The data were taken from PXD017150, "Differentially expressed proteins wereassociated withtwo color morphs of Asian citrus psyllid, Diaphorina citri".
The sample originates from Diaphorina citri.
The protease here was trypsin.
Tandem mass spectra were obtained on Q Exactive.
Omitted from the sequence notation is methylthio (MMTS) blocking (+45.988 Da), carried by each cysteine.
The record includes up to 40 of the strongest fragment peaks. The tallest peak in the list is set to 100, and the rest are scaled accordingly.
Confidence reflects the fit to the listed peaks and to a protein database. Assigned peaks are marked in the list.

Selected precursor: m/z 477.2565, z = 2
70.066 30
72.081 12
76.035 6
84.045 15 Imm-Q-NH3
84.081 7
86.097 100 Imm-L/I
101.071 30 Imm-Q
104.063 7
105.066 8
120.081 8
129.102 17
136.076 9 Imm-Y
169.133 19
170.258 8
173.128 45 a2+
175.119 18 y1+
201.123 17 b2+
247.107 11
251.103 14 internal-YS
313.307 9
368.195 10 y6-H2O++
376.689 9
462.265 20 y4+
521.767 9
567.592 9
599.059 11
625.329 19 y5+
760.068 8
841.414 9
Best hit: LSQYSSLR, probability 0.98
PTMs: none
Molecular formula: C41H68N12O14
Theoretical neutral mass: 952.4978 Da
From protein: Twitchin-like (LOC103512724, A0A3Q0J0B8)
Residues: 967-974
Protein's organism: Diaphorina citri
Precursor neutral mass: 952.498 Da
Stretches of unproven order: L1-S2, S5-L7